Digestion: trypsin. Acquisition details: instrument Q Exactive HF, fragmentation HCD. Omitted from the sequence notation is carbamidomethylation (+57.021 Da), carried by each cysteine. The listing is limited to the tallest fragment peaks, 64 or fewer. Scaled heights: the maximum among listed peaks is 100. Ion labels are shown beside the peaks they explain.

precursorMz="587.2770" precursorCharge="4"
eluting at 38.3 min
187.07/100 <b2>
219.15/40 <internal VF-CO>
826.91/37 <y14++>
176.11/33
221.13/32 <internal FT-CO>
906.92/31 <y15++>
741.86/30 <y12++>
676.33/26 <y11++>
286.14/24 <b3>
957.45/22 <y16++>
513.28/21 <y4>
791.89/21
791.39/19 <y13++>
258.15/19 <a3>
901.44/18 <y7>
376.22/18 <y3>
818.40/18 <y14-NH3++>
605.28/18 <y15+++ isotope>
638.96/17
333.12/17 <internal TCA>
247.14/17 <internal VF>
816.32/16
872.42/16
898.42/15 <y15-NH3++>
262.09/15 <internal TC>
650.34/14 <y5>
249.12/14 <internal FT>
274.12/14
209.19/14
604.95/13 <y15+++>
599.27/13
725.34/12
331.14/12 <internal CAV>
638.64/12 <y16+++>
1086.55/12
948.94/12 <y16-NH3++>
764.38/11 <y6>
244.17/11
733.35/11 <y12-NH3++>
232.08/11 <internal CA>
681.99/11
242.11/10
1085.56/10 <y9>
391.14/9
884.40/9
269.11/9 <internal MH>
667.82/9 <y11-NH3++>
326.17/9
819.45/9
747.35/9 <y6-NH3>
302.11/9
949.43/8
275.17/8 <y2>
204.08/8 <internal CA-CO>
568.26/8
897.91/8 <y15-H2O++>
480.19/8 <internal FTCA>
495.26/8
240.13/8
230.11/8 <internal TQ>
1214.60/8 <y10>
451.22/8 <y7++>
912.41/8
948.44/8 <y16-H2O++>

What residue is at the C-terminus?
Lysine, symbol K.

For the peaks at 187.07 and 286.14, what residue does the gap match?
The peaks are 99.07 apart, matching valine (V) with residue mass 99.07.

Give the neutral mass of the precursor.
A neutral mass of 2345.079 Da follows from (m/z − 1.00728) × 4.

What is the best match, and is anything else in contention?
GEVFTCAVMHEALHNHHTQK
Posterior probability: 0.99

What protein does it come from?
Ig-like domain-containing protein (A0A452RR23, Ursus americanus), residues 322 to 341 (other genes whose proteins hold it: 8).

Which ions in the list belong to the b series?
b2 and b3.